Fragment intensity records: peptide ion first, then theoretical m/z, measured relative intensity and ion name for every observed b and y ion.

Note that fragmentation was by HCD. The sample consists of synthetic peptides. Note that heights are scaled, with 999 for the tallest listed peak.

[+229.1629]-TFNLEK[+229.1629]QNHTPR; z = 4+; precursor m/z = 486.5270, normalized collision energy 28
(175.119, 100) y1
(255.643, 340) y4(2+)
(272.172, 330) y2
(312.664, 130) y5(2+)
(331.218, 150) b1
(370.551, 420) y7(3+)
(373.219, 589) y3
(376.694, 50) y6(2+)
(413.565, 60) y8(3+)
(451.260, 110) y9(3+)
(489.274, 20) y10(3+)
(510.278, 619) y4
(524.296, 320) b9(3+)
(538.297, 80) y11(3+)
(555.323, 899) y7(2+)
(557.979, 150) b10(3+)
(590.330, 110) b11(3+)
(592.329, 999) b3
(596.361, 809) b6(2+)
(619.844, 440) y8(2+)
(624.321, 340) y5
(660.390, 390) b7(2+)
(676.386, 140) y9(2+)
(705.413, 320) b4
(717.411, 509) b8(2+)
(733.407, 30) y10(2+)
(752.380, 130) y6
(834.456, 110) b5

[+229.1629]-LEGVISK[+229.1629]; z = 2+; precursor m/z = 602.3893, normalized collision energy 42
(343.254, 939) b1
(376.276, 689) y1
(463.308, 999) y2
(472.297, 699) b2
(529.318, 819) b3
(576.392, 549) y3
(628.387, 809) b4
(675.460, 80) y4
(732.482, 340) y5
(741.471, 340) b5
(828.503, 110) b6
(861.524, 280) y6

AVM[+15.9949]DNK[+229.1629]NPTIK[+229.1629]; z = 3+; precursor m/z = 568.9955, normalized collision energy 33
(171.113, 103) b2
(318.148, 69) b3
(344.234, 321) y4(2+)
(376.276, 505) y1
(401.255, 57) y5(2+)
(452.742, 103) b6(2+)
(489.360, 436) y2
(509.763, 149) b7(2+)
(579.884, 103) y6(2+)
(590.407, 207) y3
(636.906, 103) y7(2+)
(687.460, 999) y4
(694.419, 218) y8(2+)
(767.937, 184) y9(2+)
(801.503, 138) y5
(1018.519, 92) b7

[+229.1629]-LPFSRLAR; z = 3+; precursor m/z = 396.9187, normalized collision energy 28
(175.119, 260) y1
(180.124, 10) y3(2+)
(246.156, 110) y2
(258.174, 20) y4(2+)
(301.690, 50) y5(2+)
(343.254, 999) b1
(359.240, 260) y3
(375.224, 30) y6(2+)
(415.758, 200) b5(2+)
(423.751, 669) y7(2+)
(440.307, 40) b2
(472.300, 50) b6(2+)
(507.819, 160) b7(2+)
(587.375, 220) b3
(602.373, 10) y5
(674.407, 50) b4
(846.494, 50) y7

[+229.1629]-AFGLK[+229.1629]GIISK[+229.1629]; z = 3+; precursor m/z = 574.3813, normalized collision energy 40
(301.207, 559) b1
(376.276, 270) y1
(448.276, 230) b2
(463.308, 579) y2
(488.323, 190) b5(2+)
(505.297, 300) b3
(516.834, 360) b6(2+)
(552.381, 180) y6(2+)
(573.376, 460) b7(2+)
(576.392, 509) y3
(608.923, 70) y7(2+)
(618.381, 230) b4
(629.918, 240) b8(2+)
(637.434, 270) y8(2+)
(673.434, 100) b9(2+)
(689.476, 120) y4
(710.968, 410) y9(2+)
(746.497, 999) y5
(975.639, 40) b5
(1032.661, 60) b6
(1145.745, 60) b7
(1258.829, 40) b8
(1273.861, 20) y8

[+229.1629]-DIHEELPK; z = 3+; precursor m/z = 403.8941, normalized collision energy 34
(147.113, 120) y1
(244.166, 340) y2
(298.174, 350) b3(2+)
(345.197, 519) b1
(357.250, 30) y3
(362.695, 639) b4(2+)
(376.701, 80) y6(2+)
(427.216, 999) b5(2+)
(458.281, 420) b2
(483.758, 90) b6(2+)
(595.340, 150) b3
(615.335, 60) y5
(724.383, 30) b4
(853.425, 70) b5

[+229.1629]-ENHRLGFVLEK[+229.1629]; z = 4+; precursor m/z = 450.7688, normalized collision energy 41
(256.143, 30) b4(3+)
(293.838, 10) b5(3+)
(305.661, 40) b3(2+)
(312.845, 50) b6(3+)
(359.213, 80) b1
(376.276, 829) y1
(383.712, 220) b4(2+)
(440.254, 50) b5(2+)
(468.764, 579) b6(2+)
(473.256, 100) b2
(505.318, 999) y2
(542.298, 809) b7(2+)
(591.833, 140) b8(2+)
(610.315, 80) b3
(618.402, 240) y3
(936.521, 30) b6
(1083.590, 50) b7

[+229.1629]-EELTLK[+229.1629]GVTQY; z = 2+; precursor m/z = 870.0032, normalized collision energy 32
(310.140, 30) y2
(359.213, 170) b1
(411.187, 20) y3
(488.255, 360) b2
(586.868, 519) b6(2+)
(601.339, 240) b3
(615.379, 420) b7(2+)
(664.913, 839) b8(2+)
(702.387, 230) b4
(715.437, 679) b9(2+)
(779.466, 999) b10(2+)
(815.471, 230) b5
(924.535, 290) y6
(1037.619, 180) y7
(1138.667, 250) y8
(1172.729, 180) b6
(1229.751, 80) b7
(1251.751, 230) y9
(1328.819, 130) b8
(1380.794, 210) y10
(1429.867, 50) b9

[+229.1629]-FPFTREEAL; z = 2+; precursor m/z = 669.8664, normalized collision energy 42
(132.102, 180) y1
(203.139, 100) y2
(377.239, 999) b1
(439.758, 160) b5(2+)
(474.291, 80) b2
(504.279, 30) b6(2+)
(568.801, 180) b7(2+)
(604.319, 40) b8(2+)
(617.325, 80) y5
(621.360, 410) b3
(718.373, 120) y6
(722.407, 160) b4
(865.441, 60) y7
(962.494, 979) y8